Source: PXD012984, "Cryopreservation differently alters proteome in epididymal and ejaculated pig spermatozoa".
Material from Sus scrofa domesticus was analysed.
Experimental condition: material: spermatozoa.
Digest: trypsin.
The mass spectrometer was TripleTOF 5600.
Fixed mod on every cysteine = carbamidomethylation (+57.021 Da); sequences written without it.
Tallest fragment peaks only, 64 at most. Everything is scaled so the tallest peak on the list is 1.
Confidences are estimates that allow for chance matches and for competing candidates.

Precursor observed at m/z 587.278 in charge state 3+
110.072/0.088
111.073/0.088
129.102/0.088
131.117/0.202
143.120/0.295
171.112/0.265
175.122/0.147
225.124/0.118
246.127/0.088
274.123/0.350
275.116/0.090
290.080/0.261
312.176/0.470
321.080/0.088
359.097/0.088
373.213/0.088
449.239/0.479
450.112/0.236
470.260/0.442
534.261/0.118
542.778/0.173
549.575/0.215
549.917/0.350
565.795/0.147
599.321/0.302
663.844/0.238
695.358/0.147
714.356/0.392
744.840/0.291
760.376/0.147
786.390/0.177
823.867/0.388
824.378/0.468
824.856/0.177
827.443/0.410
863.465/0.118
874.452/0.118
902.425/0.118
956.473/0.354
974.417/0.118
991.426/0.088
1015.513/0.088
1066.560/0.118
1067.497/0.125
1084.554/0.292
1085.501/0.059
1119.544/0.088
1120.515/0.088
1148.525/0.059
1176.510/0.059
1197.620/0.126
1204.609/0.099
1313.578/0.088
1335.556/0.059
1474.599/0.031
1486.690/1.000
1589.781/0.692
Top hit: LCCELQELQHHHR (99%)
Modified residues: only the fixed ones | Formula: C72H114N26O22S2 | Explained intensity: 51% | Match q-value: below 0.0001
Ions assigned:
imm. H	110.072
y1	175.122
y3++	225.124
a2	246.127
b2	274.123
int(CE)	290.080
y2	312.176
y3	449.239
int(CCE)	450.112
y8-NH3++	534.261
y8++	542.778
y9++	599.321
y10++	663.844
y5	714.356
y12++	823.867
y6	827.443
y7	956.473
y8-NH3	1067.497
y8	1084.554
y9	1197.620
y11	1486.690